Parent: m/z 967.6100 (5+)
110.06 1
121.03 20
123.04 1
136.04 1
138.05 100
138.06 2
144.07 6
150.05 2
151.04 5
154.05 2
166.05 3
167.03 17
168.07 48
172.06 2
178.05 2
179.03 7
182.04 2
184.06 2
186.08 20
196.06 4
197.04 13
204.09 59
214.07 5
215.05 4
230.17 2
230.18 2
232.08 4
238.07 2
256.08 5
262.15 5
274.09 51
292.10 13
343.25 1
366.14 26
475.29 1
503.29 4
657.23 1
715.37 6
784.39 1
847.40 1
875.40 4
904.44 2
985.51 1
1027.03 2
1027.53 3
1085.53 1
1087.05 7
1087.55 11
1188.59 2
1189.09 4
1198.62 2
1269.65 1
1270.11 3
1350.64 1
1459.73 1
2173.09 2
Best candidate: [+229.1629]-LC[+57.0215]PDC[+57.0215]PLLAPLNDSR with an N-glycan of about 2864 Da, composition not settled
How sure: strong
Precursor neutral mass: 4833.014 Da
Fragment assignments:
ion	m/z
oxonium HexNAc fragment	138.05
oxonium HexNAc	204.09
oxonium HexNAc-2H2O	168.07
oxonium HexHexNAc	366.14
oxonium HexNAc-H2O	186.08
Y1 2+ isotope	1087.55
Y1 2+	1087.05
oxonium HexNAc fragment	144.07
b4	715.37
y2	262.15
b2	503.29
Y2 2+ isotope	1189.09
b5	875.40
intact tag	230.17
Y2 2+	1188.59
Y1	2173.09
b8	1198.62
b7	1085.53
b9	1269.65
Y4 2+	1350.64
Y0 2+	985.51
b1	343.25
a5	847.40
a2	475.29

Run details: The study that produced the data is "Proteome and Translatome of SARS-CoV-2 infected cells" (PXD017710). Species sampled: Homo sapiens. Methanol/chloroform precipitation, urea lysis, LysC/trypsin digestion, C18 SepPak desalting, TMT labelling, pooling, high-pH reversed-phase fractionation (8 fractions); Q Exactive HF. Sample conditions: run type: fraction series; material: cells; fraction: 2. The protease here was trypsin. Run on Q Exactive HF, fragmented with HCD.